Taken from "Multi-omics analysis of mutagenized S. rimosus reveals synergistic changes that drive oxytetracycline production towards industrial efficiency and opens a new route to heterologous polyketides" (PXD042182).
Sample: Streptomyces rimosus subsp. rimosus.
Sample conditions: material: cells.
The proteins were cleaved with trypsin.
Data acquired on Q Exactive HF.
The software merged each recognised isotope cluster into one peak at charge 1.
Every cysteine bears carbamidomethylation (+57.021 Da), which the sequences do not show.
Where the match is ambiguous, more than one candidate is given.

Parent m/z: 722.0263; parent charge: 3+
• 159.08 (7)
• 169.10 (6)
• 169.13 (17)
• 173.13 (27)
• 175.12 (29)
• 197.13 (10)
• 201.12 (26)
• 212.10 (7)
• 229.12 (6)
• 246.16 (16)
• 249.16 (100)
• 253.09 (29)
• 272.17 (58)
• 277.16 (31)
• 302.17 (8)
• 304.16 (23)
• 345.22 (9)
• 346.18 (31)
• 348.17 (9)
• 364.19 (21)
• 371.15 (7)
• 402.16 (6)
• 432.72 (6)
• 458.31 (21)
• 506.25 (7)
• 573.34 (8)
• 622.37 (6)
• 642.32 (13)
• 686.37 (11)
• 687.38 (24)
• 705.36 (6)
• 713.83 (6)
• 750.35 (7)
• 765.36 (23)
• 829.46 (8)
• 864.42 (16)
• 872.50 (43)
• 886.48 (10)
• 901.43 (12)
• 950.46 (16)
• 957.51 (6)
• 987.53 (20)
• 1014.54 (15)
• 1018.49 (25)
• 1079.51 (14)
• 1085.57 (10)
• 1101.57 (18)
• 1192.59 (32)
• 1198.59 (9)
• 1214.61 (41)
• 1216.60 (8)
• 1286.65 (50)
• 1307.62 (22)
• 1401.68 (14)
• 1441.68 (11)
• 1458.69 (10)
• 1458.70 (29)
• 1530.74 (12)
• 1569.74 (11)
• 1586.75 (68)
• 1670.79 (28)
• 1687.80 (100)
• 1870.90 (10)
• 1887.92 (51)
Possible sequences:
1) YISITGAGDANNDGKNDLVAR	99%
Mods: none
Formula: C90H146N28O34
Share of listed intensity explained: 62%
Bond coverage: 16 of 20
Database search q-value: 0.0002
From protein: VCBS repeat-containing protein (SRIMR7_05710, A0ABY3YUD6)
Location: 136-156
Species: Streptomyces rimosus
Measured neutral mass: 2163.057 Da
Marked peaks:
| m/z | ion |
|---|---|
| 159.08 | int TG |
| 173.13 | int IS-CO |
| 175.12 | y1 |
| 201.12 | int IS |
| 229.12 | int DL |
| 246.16 | y2 |
| 249.16 | a2 |
| 277.16 | b2 |
| 302.17 | int SIT |
| 345.22 | y3 |
| 346.18 | b3-H2O |
| 364.19 | b3 |
| 458.31 | y4 |
| 573.34 | y5 |
| 687.38 | y6 |
| 872.50 | y8 |
| 987.53 | y9 |
| 1101.57 | y10 |
| 1198.59 | y11-NH3 |
| 1286.65 | y12 |
| 1401.68 | y13 |
| 1441.68 | y14-NH3 |
| 1458.70 | y14 |
| 1569.74 | y16-NH3 |
| 1586.75 | y16 |
| 1670.79 | y17-NH3 |
| 1687.80 | y17 |
| 1870.90 | y19-NH3 |
| 1887.92 | y19 |